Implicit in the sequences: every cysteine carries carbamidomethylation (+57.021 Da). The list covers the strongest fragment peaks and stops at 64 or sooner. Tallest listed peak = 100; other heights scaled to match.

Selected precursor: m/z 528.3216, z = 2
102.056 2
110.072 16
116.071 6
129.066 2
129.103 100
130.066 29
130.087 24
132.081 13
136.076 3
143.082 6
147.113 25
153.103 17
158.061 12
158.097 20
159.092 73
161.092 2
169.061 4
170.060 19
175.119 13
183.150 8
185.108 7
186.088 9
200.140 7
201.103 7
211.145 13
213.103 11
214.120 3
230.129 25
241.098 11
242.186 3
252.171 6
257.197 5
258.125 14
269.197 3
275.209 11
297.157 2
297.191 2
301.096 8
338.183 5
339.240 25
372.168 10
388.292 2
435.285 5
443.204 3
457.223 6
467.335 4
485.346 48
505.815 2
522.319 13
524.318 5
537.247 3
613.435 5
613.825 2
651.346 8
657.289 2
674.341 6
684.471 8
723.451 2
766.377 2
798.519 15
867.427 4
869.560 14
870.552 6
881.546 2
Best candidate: WANAKPLKK - 0.99
Molecular formula: C50H82N14O11
Mass error: -0.1 ppm
Share of listed intensity explained: 56%
Bonds covered: 8 of 8
Precursor neutral mass: 1054.629 Da
Order taken from the database: none
What each peak is: y1+ (147.113); y2+ (275.209); y3+ (388.292); y4+ (485.346); y5+ (613.435); y6+ (684.471); y7+ (798.519); y8+ (869.560); y8++ (435.285); b2+ (258.125); b3+ (372.168); b4+ (443.204); y1-H2O+ (129.103); y1-NH3+ (130.087); y2-H2O+ (257.197); y4-H2O+ (467.335); a2+ (230.129); internal AKP (297.191); internal KPL (339.240); imm(W) (159.092)

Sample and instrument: Organism of origin: Neurospora crassa. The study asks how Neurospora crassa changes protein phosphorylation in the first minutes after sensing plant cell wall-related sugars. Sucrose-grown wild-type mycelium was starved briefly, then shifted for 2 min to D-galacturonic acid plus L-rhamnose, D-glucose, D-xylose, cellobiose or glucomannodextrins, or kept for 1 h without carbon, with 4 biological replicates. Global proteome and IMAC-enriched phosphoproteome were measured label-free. Sample conditions: strain: FGSC 2489; genotype: wild type; medium: Vogel's salts, pre-grown on 2% sucrose; treatment: cellobiose; dose: 0.5%; time: 2 minute. Proteolytic enzyme: trypsin. Spectra from Q Exactive.